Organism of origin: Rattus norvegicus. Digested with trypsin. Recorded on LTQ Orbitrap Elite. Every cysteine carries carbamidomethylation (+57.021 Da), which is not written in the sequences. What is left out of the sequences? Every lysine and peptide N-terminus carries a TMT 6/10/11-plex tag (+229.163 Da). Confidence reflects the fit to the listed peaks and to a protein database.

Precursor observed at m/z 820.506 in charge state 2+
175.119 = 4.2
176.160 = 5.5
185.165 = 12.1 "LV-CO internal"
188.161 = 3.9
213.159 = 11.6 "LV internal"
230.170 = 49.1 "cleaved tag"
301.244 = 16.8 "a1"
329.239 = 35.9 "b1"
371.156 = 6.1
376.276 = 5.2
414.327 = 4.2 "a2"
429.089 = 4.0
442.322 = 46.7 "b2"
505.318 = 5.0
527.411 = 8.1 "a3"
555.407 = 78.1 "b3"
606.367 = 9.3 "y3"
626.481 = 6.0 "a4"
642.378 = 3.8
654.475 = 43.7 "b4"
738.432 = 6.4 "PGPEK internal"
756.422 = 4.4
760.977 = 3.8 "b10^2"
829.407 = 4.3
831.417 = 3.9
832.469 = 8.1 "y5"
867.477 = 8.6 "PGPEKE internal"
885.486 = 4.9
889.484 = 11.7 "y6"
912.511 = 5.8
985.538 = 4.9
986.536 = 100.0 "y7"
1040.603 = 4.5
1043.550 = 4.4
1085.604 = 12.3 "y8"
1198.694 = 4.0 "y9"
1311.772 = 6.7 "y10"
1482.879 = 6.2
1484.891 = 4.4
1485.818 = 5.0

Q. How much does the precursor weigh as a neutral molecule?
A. Computed: 1638.997 Da. Method: (m/z − 1.00728) × 2.

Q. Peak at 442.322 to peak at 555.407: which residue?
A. Measured gap 113.085 versus residue mass 113.084: a match to leucine or isoleucine (L/I).

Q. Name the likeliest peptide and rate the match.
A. VLLVPGPEKET
Estimated probability: 0.99
Could also be: none

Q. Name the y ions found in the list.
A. y3, y5, y6, y7, y8, y9 and y10.

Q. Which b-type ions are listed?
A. b1, b2, b3, b4 and b10.

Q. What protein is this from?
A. Synaptic vesicle membrane protein VAT-1 homolog (Vat1, Q3MIE4), residues 394 to 404.